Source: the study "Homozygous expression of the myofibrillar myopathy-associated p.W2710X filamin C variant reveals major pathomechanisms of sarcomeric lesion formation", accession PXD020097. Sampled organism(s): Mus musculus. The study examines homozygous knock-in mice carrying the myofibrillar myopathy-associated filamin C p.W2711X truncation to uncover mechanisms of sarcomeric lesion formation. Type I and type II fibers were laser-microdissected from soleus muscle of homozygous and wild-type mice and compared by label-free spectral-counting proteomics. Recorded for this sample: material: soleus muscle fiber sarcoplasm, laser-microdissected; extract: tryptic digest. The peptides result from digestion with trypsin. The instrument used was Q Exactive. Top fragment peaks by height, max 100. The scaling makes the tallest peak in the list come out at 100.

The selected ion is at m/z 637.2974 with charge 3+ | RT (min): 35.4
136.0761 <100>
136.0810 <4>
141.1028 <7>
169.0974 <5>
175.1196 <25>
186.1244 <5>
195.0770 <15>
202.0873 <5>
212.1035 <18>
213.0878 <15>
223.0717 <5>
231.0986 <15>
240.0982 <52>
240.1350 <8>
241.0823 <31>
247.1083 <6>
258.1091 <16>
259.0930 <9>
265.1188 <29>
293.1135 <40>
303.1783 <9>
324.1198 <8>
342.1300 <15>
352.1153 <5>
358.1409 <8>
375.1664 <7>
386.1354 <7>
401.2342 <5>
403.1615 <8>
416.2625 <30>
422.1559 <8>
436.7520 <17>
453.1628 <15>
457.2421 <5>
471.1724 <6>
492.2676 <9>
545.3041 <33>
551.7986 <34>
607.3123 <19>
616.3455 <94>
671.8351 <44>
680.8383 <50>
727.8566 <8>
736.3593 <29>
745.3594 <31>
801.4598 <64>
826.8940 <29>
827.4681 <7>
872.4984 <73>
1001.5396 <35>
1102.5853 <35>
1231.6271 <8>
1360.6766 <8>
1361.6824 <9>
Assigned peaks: 175.12 y1, 303.18 y2, 416.26 y3, 545.30 y4, 616.35 y5, 801.46 y6, 401.23 y6++, 872.50 y7, 436.75 y7++, 1001.54 y8, 1102.59 y9, 551.80 y9++, 1231.63 y10, 1360.68 y11, 680.84 y11++, 745.36 y12++, 826.89 y13++, 258.11 b2, 492.27 y8-H2O++, 607.31 y10-H2O++, 671.84 y11-H2O++, 736.36 y12-H2O++, 240.10 b2-H2O, 241.08 b2-NH3, 403.16 b3-H2O, 213.09 int(ET-H2O), 231.10 int(ET), 259.09 int(EE), 265.12 int(YE-CO), 293.11 int(YE), 422.16 int(YEE), 457.24 int(EAK[+57.0215]A), 136.08 imm(Y), 1361.68 y11 iso1
Best match: EQYEEETEAK[+57.0215]AELQR [highly likely, 90%]
Mods: carbamidomethylation on K10
Chemical formula: C79H124N22O33
Theoretical neutral mass: 1908.8701 Da
Mass error: +0.1 ppm
Backbone bonds with an ion: 13 of 14
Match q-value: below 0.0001
Species: Mus musculus
Residues whose order the peaks leave open: E1-Q2